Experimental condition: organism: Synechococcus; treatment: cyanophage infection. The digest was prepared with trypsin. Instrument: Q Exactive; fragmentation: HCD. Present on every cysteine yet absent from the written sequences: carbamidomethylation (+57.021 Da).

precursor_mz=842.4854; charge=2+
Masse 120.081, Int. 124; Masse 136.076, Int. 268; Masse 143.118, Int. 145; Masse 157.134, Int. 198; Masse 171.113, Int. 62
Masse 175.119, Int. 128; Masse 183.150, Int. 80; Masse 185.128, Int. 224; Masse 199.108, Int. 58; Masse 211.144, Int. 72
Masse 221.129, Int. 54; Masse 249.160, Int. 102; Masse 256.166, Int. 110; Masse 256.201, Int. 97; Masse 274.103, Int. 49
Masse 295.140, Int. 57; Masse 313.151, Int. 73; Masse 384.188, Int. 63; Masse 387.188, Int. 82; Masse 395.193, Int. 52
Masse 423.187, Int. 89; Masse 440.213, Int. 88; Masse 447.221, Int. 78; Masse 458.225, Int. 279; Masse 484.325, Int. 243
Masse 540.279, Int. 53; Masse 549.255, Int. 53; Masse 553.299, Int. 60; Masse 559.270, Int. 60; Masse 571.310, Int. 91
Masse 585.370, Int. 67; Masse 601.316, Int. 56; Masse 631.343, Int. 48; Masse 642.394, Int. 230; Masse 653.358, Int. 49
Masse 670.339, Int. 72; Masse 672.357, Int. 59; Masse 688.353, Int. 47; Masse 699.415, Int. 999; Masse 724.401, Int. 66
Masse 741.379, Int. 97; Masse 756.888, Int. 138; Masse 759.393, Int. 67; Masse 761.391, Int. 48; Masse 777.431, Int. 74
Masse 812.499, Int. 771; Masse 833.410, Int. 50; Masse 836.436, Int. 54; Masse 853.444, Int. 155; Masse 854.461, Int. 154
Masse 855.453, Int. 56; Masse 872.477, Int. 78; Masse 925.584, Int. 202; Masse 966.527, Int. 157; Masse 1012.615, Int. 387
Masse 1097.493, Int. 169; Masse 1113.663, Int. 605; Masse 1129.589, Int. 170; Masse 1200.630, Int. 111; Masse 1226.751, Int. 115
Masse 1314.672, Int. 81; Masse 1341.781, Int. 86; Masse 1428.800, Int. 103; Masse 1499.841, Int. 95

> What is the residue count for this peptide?
It has 17 residues.

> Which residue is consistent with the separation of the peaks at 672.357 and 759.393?
The residue matching the gap of 87.036 is serine (S), residue mass 87.032.

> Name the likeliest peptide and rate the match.
AIASDITSLIGGTPLVR - 0.99

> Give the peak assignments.
143.12 [int IG-CO], 157.13 [a2], 171.11 [int IG], 175.12 [y1], 183.15 [int PL-CO], 185.13 [b2], 199.11 [int TP], 211.14 [int PL], 256.17 [b3], 274.10 [int ASD], 313.15 [int GGTP], 387.19 [int IASD], 440.21 [b5-H2O], 458.23 [b5], 484.33 [y4], 553.30 [b6-H2O], 571.31 [b6], 585.37 [y5], 642.39 [y6], 672.36 [b7], 699.42 [y7], 741.38 [b8-H2O], 759.39 [b8], 812.50 [y8], 854.46 [b9-H2O], 872.48 [b9], 925.58 [y9], 1012.62 [y10], 1113.66 [y11], 1226.75 [y12], 1341.78 [y13], 1428.80 [y14], 1499.84 [y15]

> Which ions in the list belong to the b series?
b2, b3, b5, b6, b7, b8 and b9.

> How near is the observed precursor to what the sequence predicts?
The calculated m/z equals 842.4856; accordingly, the error equals -0.3 ppm.

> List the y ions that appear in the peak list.
y1, y4, y5, y6, y7, y8, y9, y10, y11, y12, y13, y14 and y15.